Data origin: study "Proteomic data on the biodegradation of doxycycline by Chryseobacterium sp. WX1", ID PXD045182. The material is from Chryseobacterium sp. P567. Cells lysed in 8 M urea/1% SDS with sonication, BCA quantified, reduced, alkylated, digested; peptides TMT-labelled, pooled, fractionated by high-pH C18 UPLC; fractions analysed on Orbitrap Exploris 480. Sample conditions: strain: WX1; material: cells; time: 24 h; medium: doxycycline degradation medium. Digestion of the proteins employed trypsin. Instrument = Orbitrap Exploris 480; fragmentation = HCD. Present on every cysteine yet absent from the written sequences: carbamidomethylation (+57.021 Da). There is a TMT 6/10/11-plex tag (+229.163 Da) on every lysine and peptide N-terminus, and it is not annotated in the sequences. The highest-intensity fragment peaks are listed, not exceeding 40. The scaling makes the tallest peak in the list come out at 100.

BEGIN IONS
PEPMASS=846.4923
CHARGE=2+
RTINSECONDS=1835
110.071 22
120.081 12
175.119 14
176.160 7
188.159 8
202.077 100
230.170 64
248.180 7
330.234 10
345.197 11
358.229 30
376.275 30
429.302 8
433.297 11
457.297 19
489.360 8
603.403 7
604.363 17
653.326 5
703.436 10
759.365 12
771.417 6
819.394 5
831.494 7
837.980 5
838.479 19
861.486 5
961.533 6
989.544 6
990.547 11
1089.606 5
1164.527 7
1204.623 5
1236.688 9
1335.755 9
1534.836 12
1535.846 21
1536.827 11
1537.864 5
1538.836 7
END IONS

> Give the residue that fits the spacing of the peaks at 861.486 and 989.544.
A residue mass of 128.059, that of glutamine (Q), matches the observed gap of 128.058.

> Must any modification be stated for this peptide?
No, there is none to report.

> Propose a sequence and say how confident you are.
QVFVQEENLK
How sure: 99%
Other possibilities: n/a

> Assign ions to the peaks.
230.170: cleaved tag, 376.275: y1, 358.229: b1, 457.297: b2, 604.363: b3, 120.081: F immonium, 330.234: a1, 703.436: b4, 489.360: y2, 429.302: a2, 831.494: b5, 603.403: y3, 989.544: y6, 861.486: y5, 837.980: precursor-NH3^2+

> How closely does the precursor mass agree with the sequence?
Compared with the calculated m/z (846.4903), the error amounts to +2.4 ppm.

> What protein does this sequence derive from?
TolC family protein (EG352_04705, A0AAD0YU08, Chryseobacterium indologenes), residues 163 to 172 (shared; other genes: 5).